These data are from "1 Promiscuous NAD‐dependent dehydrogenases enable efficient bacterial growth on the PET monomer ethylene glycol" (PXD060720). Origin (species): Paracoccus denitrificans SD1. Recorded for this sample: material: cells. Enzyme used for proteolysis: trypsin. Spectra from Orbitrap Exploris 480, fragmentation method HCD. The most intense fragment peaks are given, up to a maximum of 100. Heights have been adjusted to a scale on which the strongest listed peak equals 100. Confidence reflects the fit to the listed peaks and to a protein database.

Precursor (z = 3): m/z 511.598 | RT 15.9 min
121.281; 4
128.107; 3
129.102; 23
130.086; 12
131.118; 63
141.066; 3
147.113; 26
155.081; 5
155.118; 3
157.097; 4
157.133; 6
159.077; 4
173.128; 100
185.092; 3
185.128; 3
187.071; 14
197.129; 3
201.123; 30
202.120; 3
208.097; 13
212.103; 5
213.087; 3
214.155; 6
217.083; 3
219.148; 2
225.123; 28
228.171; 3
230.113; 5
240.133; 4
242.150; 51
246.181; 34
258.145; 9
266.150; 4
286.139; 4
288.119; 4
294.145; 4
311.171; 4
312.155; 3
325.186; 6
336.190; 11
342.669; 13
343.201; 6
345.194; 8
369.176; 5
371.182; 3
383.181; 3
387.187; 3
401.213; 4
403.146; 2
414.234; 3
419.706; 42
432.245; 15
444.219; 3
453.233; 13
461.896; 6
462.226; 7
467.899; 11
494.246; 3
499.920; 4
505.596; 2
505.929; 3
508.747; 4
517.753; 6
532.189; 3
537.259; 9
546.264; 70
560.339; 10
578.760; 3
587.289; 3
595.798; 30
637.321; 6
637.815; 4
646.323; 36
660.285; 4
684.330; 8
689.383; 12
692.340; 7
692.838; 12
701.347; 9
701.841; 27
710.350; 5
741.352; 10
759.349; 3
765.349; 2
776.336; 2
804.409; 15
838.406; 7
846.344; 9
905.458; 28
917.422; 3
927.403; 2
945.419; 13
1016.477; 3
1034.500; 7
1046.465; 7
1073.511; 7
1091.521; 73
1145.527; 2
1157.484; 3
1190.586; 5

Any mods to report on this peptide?
No, there is none to report.

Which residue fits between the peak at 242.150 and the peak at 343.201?
A residue mass of 101.048, that of threonine (T), matches the observed gap of 101.051.

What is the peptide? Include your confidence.
LQTVGETDEKGEVK, probability 99%

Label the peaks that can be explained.
mz,ion
129.102,y1-H2O+
130.086,y1-NH3+
147.113,y1+
157.097,internal-VG
159.077,internal-GE-CO
173.128,internal-TV-CO
187.071,internal-GE
201.123,internal-TV
202.120,internal-QT-CO
212.103,internal-QT-H2O
214.155,a2+
217.083,internal-TD
225.123,b2-NH3+
228.171,y2-H2O+
230.113,internal-QT
240.133,internal-EK-H2O
242.150,b2+
246.181,y2+
258.145,internal-EK
286.139,internal-VGE
288.119,internal-GET
325.186,b3-H2O+
336.190,y6-H2O++
343.201,b3+
345.194,y6++
387.187,internal-TVGE
403.146,internal-GETD
414.234,y4-H2O+
432.245,y4+
453.233,y8++
505.596,prec-H2O+++
505.929,prec-H2O+++ 13C
508.747,y9-H2O++
517.753,y9++
537.259,y10-H2O++
546.264,y10++
560.339,y5+
587.289,y11-NH3++
595.798,y11++
637.321,y12-H2O++
637.815,y12-NH3++
646.323,y12++
689.383,y6+
701.347,y13-H2O++
701.841,y13-NH3++
710.350,y13++
804.409,y7+
905.458,y8+
1034.500,y9+
1073.511,y10-H2O+
1091.521,y10+
1190.586,y11+

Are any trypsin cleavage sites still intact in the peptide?
1 (after K10).